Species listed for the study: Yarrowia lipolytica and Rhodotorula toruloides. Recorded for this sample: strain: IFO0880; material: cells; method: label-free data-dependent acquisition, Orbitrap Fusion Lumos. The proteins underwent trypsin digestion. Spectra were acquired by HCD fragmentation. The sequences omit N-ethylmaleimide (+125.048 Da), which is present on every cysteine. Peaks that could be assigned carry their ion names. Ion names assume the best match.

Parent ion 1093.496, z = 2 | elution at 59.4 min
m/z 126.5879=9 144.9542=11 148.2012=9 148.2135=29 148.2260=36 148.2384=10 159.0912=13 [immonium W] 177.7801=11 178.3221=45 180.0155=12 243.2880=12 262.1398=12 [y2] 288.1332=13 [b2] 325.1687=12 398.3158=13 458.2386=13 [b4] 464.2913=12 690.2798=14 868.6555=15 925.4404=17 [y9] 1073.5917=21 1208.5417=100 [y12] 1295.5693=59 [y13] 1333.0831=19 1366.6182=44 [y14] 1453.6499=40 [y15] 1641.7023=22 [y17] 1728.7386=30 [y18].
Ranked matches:
1) WTGLSSTSASPADFGSDASVDK 90%
PTMs: none | Cleavages seen: 9 of 21 | Protein match: BY PROTMAP: gi|472585965|gb|EMS23507.1| U3 small nucleolar RNA-associated protein 5 [Rhodosporidium toruloides NP11] gi|647395637|emb|CDR37218.1| RHTO0S02e12156g1_1 [Rhodosporidium toruloides] (FGENESH: predicted gene_5.162, A0A0K3CHR6) | Species: Rhodotorula toruloides | Order not shown by the fragments: W1-T2, G3-L4, S6-T7, P11-D13, F14-V20, D21-K22